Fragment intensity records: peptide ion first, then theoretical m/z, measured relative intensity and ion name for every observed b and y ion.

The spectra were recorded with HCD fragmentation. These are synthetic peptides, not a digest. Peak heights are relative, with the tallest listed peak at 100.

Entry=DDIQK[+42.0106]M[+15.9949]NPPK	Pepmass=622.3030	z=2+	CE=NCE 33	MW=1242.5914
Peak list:
147.113,12.00 <y1>
231.061,17.00 <b2>
244.166,37.01 <y2>
341.218,100.00 <y3>
344.145,17.00 <b3>
450.734,18.99 <y7 2+>
507.276,16.00 <y8 2+>
602.297,20.00 <y5>
772.402,42.99 <y6>
900.461,31.01 <y7>
END

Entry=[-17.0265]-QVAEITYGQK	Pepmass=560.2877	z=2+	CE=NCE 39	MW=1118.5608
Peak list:
147.113,100.00 <y1>
211.108,8.00 <b2>
275.171,9.00 <y2>
282.145,24.00 <b3>
332.193,50.98 <y3>
411.187,12.00 <b4>
495.256,34.01 <y4>
596.304,58.01 <y5>
709.388,37.99 <y6>
838.430,7.00 <y7>
END

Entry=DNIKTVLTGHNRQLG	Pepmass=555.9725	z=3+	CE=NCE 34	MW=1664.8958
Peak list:
189.123,6.90 <y2>
230.077,100.00 <b2>
343.161,10.35 <b3>
362.696,36.21 <y6 2+>
391.207,18.97 <y7 2+>
441.731,18.97 <y8 2+>
471.256,5.17 <b4>
473.283,10.35 <y4>
498.273,24.13 <y9 2+>
540.296,3.45 <b10 2+>
547.807,17.24 <y10 2+>
572.304,6.90 <b5>
587.326,50.00 <y5>
598.331,50.00 <y11 2+>
662.378,68.95 <y12 2+>
671.372,15.52 <b6>
675.368,6.90 <b12 2+>
718.920,15.52 <y13 2+>
724.385,22.41 <y6>
739.397,6.90 <b13 2+>
781.406,43.12 <y7>
784.456,5.17 <b7>
882.454,43.12 <y8>
995.538,17.24 <y9>
1094.607,5.17 <y10>
1195.654,5.17 <y11>
END

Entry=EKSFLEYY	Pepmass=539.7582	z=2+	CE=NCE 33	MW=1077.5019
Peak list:
182.081,100.00 <y1>
258.145,8.00 <b2>
345.145,46.00 <y2>
345.177,2.00 <b3>
475.237,2.00 <y7 2+>
492.245,3.00 <b4>
605.329,7.00 <b5>
734.372,16.00 <b6>
897.435,7.00 <b7>
END

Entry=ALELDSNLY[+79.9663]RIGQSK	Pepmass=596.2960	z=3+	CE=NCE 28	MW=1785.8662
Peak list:
147.113,6.00 <y1>
185.128,35.01 <b2>
234.145,7.00 <y2>
314.171,9.00 <b3>
419.225,7.00 <y4>
466.223,2.00 <y7 2+>
579.787,7.00 <y9 2+>
623.303,37.99 <y10 2+>
680.816,62.01 <y11 2+>
737.359,74.02 <y12 2+>
801.880,100.00 <y13 2+>
858.422,8.00 <y14 2+>
931.440,7.00 <y7>
END

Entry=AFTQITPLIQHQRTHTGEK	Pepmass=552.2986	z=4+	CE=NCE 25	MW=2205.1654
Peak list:
147.113,6.06 <y1>
219.113,24.24 <b2>
320.160,9.09 <b3>
365.188,2.02 <y9 3+>
434.225,2.02 <y4>
445.569,3.03 <y11 3+>
448.219,4.04 <b4>
478.749,9.09 <y8 2+>
515.615,66.65 <y13 3+>
545.970,4.04 <b14 3+>
549.297,52.54 <y14 3+>
561.303,5.05 <b5>
586.992,25.24 <y15 3+>
611.308,11.11 <y10 2+>
629.678,5.05 <y16 3+>
644.346,6.06 <b17 3+>
663.361,36.35 <y17 3+>
667.850,17.18 <y11 2+>
672.331,2.02 <y6>
724.392,10.10 <y12 2+>
759.404,2.02 <b7>
772.918,100.00 <y13 2+>
823.442,44.43 <y14 2+>
879.984,56.54 <y15 2+>
944.013,2.02 <y16 2+>
END

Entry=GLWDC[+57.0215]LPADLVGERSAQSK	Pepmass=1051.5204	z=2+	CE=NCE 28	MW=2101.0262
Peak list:
234.145,7.00 <y2>
357.192,5.00 <b3>
362.203,4.00 <y3>
433.241,2.00 <y4>
472.219,7.00 <b4>
520.273,1.00 <y5>
632.250,14.00 <b5>
676.374,10.00 <y6>
679.357,12.00 <y13 2+>
735.899,4.00 <y14 2+>
745.334,36.01 <b6>
805.416,2.00 <y7>
815.914,47.00 <y15 2+>
862.438,29.00 <y8>
873.428,20.00 <y16 2+>
913.424,2.00 <b8>
934.952,3.00 <b17 2+>
961.506,12.00 <y9>
966.468,33.01 <y17 2+>
978.468,4.00 <b18 2+>
1023.010,4.00 <y18 2+>
1028.451,12.00 <b9>
1074.590,32.01 <y10>
1141.535,4.00 <b10>
1189.617,9.00 <y11>
1240.603,5.00 <b11>
1260.654,5.00 <y12>
1357.707,100.00 <y13>
1470.791,8.00 <y14>
1582.768,1.00 <b14>
END

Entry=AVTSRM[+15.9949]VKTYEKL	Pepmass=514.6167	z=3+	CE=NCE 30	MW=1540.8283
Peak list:
132.102,18.01 <y1>
171.113,31.01 <b2>
260.197,16.00 <y2>
272.160,4.00 <b3>
389.239,3.00 <y3>
391.226,1.00 <y6 2+>
495.774,5.00 <b9 2+>
515.294,75.00 <b5>
552.303,5.00 <y4>
577.305,3.00 <b10 2+>
635.845,10.00 <y10 2+>
641.827,16.00 <b11 2+>
653.350,14.00 <y5>
662.329,3.00 <b6>
686.369,100.00 <y11 2+>
705.874,27.00 <b12 2+>
735.903,8.00 <y12 2+>
761.397,10.00 <b7>
781.445,4.00 <y6>
889.492,3.00 <b8>
END

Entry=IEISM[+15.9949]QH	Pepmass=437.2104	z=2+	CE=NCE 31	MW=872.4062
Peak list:
156.077,75.98 <y1>
243.134,100.00 <b2>
284.135,25.00 <y2>
431.171,23.00 <y3>
518.203,91.99 <y4>
631.287,87.01 <y5>
760.329,34.01 <y6>
END

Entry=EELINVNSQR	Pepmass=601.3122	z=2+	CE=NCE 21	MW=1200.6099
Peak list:
175.119,3.00 <y1>
259.092,20.00 <b2>
303.178,3.00 <y2>
372.177,27.00 <b3>
390.210,10.00 <y3>
415.728,8.00 <y7 2+>
472.270,14.00 <y8 2+>
485.261,13.00 <b4>
504.252,42.99 <y4>
536.791,1.00 <y9 2+>
599.304,4.00 <b5>
603.321,25.00 <y5>
698.372,6.00 <b6>
717.364,100.00 <y6>
812.415,1.00 <b7>
830.448,28.00 <y7>
943.532,16.00 <y8>
END

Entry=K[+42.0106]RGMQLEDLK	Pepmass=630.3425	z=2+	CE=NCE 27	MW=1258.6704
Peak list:
147.113,27.00 <y1>
260.197,56.98 <y2>
375.224,13.00 <y3>
378.713,4.00 <b6 2+>
443.234,4.00 <b7 2+>
500.748,18.99 <b8 2+>
504.266,4.00 <y4>
515.276,2.00 <b4>
557.290,2.00 <b9 2+>
617.350,1.00 <y5>
643.334,7.00 <b5>
756.419,9.00 <b6>
876.450,2.00 <y7>
885.461,15.00 <b7>
933.471,2.00 <y8>
1000.488,100.00 <b8>
1113.572,28.00 <b9>
END